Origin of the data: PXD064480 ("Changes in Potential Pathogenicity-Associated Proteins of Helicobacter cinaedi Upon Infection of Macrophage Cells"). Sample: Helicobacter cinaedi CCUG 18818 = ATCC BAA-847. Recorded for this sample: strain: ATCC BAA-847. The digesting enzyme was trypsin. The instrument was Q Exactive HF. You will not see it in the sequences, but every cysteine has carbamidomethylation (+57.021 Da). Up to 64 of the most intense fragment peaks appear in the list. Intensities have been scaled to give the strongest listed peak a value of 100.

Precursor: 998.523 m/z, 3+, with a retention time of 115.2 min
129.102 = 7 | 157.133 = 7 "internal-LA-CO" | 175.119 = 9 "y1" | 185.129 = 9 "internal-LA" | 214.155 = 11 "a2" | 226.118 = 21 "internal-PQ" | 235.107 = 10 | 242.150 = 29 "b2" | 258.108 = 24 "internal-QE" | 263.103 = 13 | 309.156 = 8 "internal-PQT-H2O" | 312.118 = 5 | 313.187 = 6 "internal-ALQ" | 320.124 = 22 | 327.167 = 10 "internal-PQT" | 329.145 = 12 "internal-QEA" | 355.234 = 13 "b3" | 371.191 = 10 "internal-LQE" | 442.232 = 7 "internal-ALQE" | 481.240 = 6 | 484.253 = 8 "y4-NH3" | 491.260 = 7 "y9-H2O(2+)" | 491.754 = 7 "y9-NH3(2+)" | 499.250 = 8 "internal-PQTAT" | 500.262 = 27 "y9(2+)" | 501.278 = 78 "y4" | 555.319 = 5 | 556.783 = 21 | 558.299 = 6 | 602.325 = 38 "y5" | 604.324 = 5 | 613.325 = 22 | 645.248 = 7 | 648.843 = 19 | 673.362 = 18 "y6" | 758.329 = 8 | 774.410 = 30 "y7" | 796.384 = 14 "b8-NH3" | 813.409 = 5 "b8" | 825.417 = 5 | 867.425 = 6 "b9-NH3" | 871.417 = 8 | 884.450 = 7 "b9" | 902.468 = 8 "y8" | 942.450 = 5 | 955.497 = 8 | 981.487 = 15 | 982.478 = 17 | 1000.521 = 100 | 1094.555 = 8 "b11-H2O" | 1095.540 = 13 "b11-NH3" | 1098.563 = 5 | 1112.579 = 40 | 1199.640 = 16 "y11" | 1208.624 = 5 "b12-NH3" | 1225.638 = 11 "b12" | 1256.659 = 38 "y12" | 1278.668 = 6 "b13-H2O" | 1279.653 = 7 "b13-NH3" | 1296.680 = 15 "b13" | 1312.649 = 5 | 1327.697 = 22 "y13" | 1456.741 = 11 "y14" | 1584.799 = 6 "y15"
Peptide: QLISGENAADILALQEAGSLPQTATPTQR (confidence 99%)
Modified residues: none; Calculated monoisotopic mass: 2992.5465 Da; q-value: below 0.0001; Observed mass: 2992.547 Da; Residues whose order the peaks leave open: Q1-L2, S4-A8, D10-L12, S19-L20, P26-Q28